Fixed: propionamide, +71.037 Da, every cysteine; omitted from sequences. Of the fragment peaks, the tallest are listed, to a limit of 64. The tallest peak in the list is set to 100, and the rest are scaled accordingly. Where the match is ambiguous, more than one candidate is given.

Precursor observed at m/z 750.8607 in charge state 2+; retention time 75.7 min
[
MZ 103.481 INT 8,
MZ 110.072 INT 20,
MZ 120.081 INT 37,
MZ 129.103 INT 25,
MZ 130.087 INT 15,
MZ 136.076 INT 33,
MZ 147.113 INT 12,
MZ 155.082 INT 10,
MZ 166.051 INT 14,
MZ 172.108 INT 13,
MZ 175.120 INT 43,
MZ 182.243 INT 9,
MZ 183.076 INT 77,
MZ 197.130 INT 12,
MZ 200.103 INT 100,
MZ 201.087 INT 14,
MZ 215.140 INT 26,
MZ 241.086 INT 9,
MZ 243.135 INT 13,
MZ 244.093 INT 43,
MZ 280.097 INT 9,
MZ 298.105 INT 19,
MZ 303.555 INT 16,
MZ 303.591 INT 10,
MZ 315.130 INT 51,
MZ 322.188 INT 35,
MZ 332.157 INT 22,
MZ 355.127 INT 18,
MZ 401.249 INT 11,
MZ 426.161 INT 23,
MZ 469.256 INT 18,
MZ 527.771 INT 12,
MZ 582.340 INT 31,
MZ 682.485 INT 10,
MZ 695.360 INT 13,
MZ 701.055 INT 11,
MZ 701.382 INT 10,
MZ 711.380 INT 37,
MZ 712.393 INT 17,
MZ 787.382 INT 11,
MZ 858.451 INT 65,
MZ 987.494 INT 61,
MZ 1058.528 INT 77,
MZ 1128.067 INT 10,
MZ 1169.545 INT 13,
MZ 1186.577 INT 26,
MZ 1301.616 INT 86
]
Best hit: AQDQAEFELFFR
Certainty: 0.99
Could also be: none close
Molecular formula: C69H97N17O21
Mass error: +1.6 ppm
Intensity explained: 69%
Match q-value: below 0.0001
Order not shown by the fragments: A1-Q2
Fragment assignments: 200.103 is b2 | 1301.616 is y10 | 1058.528 is y8 | 183.076 is b2-NH3 | 858.451 is y6 | 987.494 is y7 | 315.130 is b3 | 244.093 is internal QD | 175.120 is y1 | 120.081 is Imm-F | 711.380 is y5 | 322.188 is y2 | 582.340 is y4 | 215.140 is internal EL-CO | 426.161 is b4-NH3 | 298.105 is b3-NH3 | 469.256 is y3 | 201.087 is internal AE | 243.135 is internal EL | 172.108 is a2

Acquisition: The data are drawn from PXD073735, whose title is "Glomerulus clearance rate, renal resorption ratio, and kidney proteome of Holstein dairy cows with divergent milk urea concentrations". The analysed material came from Bos taurus. Experimental condition: strain: German Holstein; material: kidney cortex and medulla; medium: total mixed ration, 15% crude protein. Digest: trypsin. The instrument was Q Exactive HF.